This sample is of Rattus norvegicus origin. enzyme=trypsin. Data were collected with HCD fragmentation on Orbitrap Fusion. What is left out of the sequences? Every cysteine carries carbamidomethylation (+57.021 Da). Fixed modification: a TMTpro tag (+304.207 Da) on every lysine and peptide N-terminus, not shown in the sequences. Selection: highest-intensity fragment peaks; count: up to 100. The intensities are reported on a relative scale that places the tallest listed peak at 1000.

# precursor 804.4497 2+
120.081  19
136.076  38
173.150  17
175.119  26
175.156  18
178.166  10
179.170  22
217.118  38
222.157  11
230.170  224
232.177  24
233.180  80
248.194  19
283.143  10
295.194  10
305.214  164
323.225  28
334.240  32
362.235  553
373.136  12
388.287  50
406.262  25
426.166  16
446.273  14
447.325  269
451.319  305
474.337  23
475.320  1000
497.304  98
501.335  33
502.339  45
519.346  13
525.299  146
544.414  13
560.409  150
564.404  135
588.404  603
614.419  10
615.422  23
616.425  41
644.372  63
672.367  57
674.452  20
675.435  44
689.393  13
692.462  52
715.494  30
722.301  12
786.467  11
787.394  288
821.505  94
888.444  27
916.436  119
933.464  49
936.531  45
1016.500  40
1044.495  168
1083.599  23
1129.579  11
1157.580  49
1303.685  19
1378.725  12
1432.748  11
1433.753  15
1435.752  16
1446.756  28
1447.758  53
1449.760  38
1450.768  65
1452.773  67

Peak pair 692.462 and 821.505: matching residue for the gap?
The peaks are 129.043 apart, matching glutamate (E) with residue mass 129.043.

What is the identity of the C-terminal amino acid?
Lysine, written K.

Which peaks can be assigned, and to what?
b1	362.235
y1	451.319
b4	787.394
b6	1044.495
tag ion	305.214
b2	525.299
y2	564.404
b5	916.436
a2	497.304
y4	821.505
a3	644.372
b3	672.367
y3	692.462
b7	1157.580
y5	936.531
y3-NH3	675.435
a6	1016.500
immonium Y	136.076
a1	334.240
a5	888.444
y6	1083.599
y3-H2O	674.452
immonium F	120.081
YFD internal	426.166
DEQ internal	373.136
a7	1129.579

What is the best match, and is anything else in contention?
GYFDEQLK
Estimated probability: 0.99
Lower-ranked matches: none in contention

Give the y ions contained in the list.
y1, y2, y3, y4, y5 and y6.

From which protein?
Large ribosomal subunit protein mL49 (Mrpl49, A0A8I6AG94), residues 278 to 285.

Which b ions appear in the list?
b1, b2, b3, b4, b5, b6 and b7.